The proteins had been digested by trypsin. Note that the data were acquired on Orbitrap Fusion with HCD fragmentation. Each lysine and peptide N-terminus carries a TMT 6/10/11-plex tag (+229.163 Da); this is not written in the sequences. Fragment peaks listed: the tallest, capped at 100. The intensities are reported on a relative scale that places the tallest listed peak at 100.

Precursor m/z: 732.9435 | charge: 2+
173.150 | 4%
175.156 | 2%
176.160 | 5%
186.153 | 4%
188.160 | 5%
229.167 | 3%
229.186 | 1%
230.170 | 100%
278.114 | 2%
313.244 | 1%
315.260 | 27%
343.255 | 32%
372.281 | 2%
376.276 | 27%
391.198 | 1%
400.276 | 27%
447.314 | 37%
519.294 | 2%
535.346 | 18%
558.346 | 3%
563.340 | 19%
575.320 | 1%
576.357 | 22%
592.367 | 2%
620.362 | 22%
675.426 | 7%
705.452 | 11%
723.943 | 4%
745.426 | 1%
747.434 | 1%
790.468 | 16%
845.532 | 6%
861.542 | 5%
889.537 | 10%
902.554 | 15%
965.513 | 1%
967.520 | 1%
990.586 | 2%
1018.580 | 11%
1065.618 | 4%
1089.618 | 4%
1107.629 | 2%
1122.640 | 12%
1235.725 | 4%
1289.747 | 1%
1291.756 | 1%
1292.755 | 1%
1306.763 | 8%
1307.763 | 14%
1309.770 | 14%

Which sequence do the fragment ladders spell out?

The uncharged mass of the precursor at m/z 732.9435 (2+) is 1463.872 Da.

y ions read from the C-terminal end; the starting point is water plus a proton (19.018):
y1 376.276: +357.258 = K(+229.16)
y2 447.314: +71.038 = A
y3 576.357: +129.043 = E
y4 675.426: +99.069 = V
y6 845.532: +170.106 = a gap, perhaps A + V, or G + L/I
y7 902.554: +57.022 = G
y8 1065.618: +163.064 = Y
y9 1122.640: +57.022 = G
Remainder from the last y ion to MH+: 342.24 = L/I with the terminal +229.16

b series, reading in from the N-terminus, initial value a proton (1.007):
b1 343.255: +342.248 = L/I with the terminal +229.16
b2 400.276: +57.021 = G
b3 563.340: +163.064 = Y
b4 620.362: +57.022 = G
b6 790.468: +170.106 = a gap, perhaps A + V, or G + L/I
b7 889.537: +99.069 = V
b8 1018.580: +129.043 = E
b9 1089.618: +71.038 = A
From the last b ion to the whole peptide (MH+ - H2O): 357.25 = K(+229.16)

Partial sequence: LGYG<170.106>VEAK. Leu and Ile weigh the same, so both are written L.

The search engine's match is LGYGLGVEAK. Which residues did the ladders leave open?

- LG: calculated 170.106, observed 170.106
The peptide's calculated mass is 1463.875 Da.

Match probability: 0.99
Peak identities: y1 (376.276), y2 (447.314), y3 (576.357), y4 (675.426), y6 (845.532), y7 (902.554), y8 (1065.618), y9 (1122.640), b1 (343.255), b2 (400.276), b3 (563.340), b4 (620.362), b6 (790.468), b7 (889.537), b8 (1018.580), b9 (1089.618), y3-H2O (558.346), a1 (315.260), a2 (372.281), a3 (535.346), a4 (592.367), a7 (861.542), a8 (990.586), prec-H2O^2+ (723.943), int GYG (278.114), int GYGL (391.198), cleaved tag (230.170)